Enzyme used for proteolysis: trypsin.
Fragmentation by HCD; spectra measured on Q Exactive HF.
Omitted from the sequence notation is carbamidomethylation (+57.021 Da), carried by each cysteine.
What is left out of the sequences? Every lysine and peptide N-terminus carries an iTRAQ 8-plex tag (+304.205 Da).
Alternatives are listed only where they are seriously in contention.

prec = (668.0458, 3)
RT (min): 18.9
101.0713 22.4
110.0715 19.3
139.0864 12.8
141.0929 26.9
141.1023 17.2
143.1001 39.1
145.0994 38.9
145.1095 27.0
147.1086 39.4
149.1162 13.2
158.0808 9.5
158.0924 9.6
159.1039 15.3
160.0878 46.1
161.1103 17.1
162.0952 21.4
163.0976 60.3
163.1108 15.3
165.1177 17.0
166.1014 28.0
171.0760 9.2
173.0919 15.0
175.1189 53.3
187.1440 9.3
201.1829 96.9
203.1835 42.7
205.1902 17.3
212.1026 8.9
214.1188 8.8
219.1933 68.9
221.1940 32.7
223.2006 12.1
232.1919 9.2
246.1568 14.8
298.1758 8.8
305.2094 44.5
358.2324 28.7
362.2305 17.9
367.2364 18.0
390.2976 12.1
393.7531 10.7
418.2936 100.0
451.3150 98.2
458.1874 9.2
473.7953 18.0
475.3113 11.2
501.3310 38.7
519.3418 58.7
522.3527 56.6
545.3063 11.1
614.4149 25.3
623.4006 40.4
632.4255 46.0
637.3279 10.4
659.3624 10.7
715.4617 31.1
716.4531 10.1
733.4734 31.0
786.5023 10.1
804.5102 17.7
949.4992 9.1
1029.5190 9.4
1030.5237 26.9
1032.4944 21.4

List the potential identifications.
ITITATSDSGQTAK (firm)

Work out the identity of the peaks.
Imm-Q (101.0713), whole tag (305.2094), a(1) (390.2976), b(1) (418.2936), y(1) (451.3150), b(2)-18 (501.3310), b(2) (519.3418), y(2) (522.3527), b(3)-18 (614.4149), y(3) (623.4006), b(3) (632.4255), b(4)-18 (715.4617), b(4) (733.4734), b(5)-18 (786.5023), b(5) (804.5102)

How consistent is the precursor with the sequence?
Calc. m/z 668.0474, error -2.4 ppm.

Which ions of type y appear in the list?
y1, y2 and y3.

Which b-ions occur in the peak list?
b1, b2, b3, b4 and b5.